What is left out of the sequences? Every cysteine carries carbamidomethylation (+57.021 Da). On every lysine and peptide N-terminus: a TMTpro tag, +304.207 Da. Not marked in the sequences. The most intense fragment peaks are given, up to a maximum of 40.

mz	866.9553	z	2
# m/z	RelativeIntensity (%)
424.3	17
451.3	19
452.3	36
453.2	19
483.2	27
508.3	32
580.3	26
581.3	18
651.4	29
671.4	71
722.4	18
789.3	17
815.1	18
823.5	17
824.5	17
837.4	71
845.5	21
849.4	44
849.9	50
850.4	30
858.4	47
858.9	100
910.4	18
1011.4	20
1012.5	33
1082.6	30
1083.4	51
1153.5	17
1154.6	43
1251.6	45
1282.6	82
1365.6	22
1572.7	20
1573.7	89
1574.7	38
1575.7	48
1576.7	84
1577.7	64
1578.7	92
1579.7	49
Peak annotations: {"y(4)": 483.2, "y(8)": 910.4, "y(9)": 1011.4, "y(10)": 1082.6, "y(11)": 1153.5, "b(1)": 452.3, "b(2)": 580.3, "b(3)": 651.4, "b(4)": 722.4, "b(5)": 823.5, "a(1)": 424.3, "precursor-18(2+)": 858.4, "precursor-17(2+)": 858.9}
Possible sequences:
1. FQAATGQLENHGR (probable)
PTMs: only the fixed ones; Formula: C68[13C]7H118N22[15N]2O23; Bond coverage: 6 of 12; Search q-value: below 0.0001; From protein: Large ribosomal subunit protein uL29 (rpmC, A0A291QDN4); Residues: 34-46; Neutral mass: 1731.896 Da; Order not shown by the fragments: G6-E9, N10-R13

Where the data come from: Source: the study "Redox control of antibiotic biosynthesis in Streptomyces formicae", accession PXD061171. Sample organism: Streptomyces formicae. Peptides were generated by digestion with trypsin. Spectra from Orbitrap Eclipse, fragmentation method CID. Low-resolution MS/MS; allow 0.5 m/z on fragment masses.